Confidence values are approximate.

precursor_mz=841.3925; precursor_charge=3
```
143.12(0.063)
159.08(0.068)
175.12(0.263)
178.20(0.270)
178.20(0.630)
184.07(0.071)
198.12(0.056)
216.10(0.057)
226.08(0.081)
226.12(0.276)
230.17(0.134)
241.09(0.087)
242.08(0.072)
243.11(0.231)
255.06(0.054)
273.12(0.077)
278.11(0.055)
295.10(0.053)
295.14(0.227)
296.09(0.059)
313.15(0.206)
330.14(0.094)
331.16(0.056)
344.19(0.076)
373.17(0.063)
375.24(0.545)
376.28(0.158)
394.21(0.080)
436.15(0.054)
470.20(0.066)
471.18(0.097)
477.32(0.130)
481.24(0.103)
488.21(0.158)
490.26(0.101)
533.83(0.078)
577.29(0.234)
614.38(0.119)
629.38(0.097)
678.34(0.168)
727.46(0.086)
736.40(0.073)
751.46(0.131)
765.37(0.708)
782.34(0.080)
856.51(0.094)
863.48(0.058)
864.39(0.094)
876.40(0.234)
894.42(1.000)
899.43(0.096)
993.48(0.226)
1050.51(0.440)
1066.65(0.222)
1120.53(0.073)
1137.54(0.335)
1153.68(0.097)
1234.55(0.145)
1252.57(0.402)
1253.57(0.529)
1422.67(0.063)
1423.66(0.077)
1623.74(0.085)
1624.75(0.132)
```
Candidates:
1. SANQSPQSVGGSGIDSGVESTSDSLR, 99%
PTMs: none
Theoretical neutral mass: 2521.1528 Da
Share of listed intensity explained: 68%
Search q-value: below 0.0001
Precursor neutral mass: 2521.156 Da
Stretches of unproven order: S1-A2, Q4-S5, P6-V9, G10-S12, G13-I14, S24-L25
Fragment ions: b2 (159.08); y1 (175.12); int. PQ-CO (198.12); int. QS (216.10); int. PQ (226.12); int. NQ (243.11); b3 (273.12); int. QSP-H2O (295.14); int. QSP (313.15); int. NQS (330.14); y6-NH3(2+) (331.16); int. SGID (373.17); y3 (375.24); b5-H2O (470.20); b5-NH3 (471.18); b5 (488.21); y4 (490.26); y5 (577.29); y6 (678.34); y7 (765.37); b8-H2O (782.34); y8-H2O (876.40); y8 (894.42); b9 (899.43); y9 (993.48); y10 (1050.51); y11 (1137.54); y12-H2O (1234.55); y12 (1252.57); b14-NH3 (1253.57); y14 (1422.67); y17 (1623.74); y17 isotope (1624.75)

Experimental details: Taxon: Mus musculus. Conditions of this sample: run type: fraction series; material: liver; genotype: Hlcs floxed; time: 24 h fasted; tmt mix: eGFP-injected control and iCre-injected Hlcs liver knockout; fraction: 23. For digestion, trypsin was used. The peptide ions were fragmented by HCD; the mass spectrometer was Orbitrap Fusion Lumos.